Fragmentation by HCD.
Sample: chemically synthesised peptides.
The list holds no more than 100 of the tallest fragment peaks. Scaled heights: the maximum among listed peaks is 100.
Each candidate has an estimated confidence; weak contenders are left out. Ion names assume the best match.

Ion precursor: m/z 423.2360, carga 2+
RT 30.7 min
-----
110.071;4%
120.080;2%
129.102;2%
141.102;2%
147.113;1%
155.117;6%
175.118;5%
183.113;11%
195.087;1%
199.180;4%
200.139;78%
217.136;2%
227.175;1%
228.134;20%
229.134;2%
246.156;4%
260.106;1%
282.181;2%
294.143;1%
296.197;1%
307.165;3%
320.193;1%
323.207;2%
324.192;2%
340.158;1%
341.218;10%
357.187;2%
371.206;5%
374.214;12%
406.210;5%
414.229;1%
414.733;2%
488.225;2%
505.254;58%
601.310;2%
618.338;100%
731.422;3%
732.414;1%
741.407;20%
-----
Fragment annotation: 175.118 y(1); 246.156 y(2); 374.214 y(3); 505.254 y(4); 618.338 y(5); 731.422 y(6); 228.134 b(2); 341.218 b(3); 357.187 y(3)-NH3; 488.225 y(4)-NH3; 601.310 y(5)-NH3; 323.207 b(3)-H2O; 324.192 b(3)-NH3; 200.139 a(2); 414.229 precursor-H2O++; 199.180 LL-CO internal; 227.175 LL internal; 260.106 MQ internal
Proposed peptide: NLLMQAR
Estimated confidence: very strong
Bonds covered: 6 of 6; Order taken from the database: none